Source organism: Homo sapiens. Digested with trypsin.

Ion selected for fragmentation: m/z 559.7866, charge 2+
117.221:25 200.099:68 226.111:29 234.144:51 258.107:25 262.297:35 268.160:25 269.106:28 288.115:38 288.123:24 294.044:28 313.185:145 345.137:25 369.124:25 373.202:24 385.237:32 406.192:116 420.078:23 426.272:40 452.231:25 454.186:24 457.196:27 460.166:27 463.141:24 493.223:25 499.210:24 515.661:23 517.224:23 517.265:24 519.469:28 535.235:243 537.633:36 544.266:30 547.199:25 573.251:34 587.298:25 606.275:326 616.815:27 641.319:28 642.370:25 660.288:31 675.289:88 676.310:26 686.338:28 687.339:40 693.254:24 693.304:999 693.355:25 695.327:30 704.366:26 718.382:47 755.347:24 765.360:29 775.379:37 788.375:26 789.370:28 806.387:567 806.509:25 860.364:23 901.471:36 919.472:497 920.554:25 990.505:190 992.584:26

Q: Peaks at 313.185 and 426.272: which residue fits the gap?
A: Difference 113.087, in line with leucine or isoleucine (L/I) (residue mass 113.084).

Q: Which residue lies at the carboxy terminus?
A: Lysine, i.e. K.

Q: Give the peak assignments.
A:
- 234.144: y2 +SK
- 406.192: y4 +GD
- 535.235: y5 +E
- 606.275: y6 +A
- 693.304: y7 +S
- 806.387: y8 +I
- 919.472: y9 +I
- 990.505: y10 +A
- 313.185: b3 +(+57.02)-AAI
- 426.272: b4 +I
- 517.224: y5-H2O
- 675.289: y7-H2O
- 788.375: y8-H2O
- 258.107: int(AEG)

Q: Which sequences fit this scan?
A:
1. (+57.02)-AAIISAEGDSK (85%)

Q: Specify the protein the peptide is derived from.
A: Prohibitin 1 (PHB1, P35232), residues 209 to 219.

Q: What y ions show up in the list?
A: y2, y4, y5, y6, y7, y8, y9 and y10.

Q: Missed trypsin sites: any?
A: Zero missed sites.

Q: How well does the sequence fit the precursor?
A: Compared with the calculated m/z (559.7880), the error amounts to -2.6 ppm.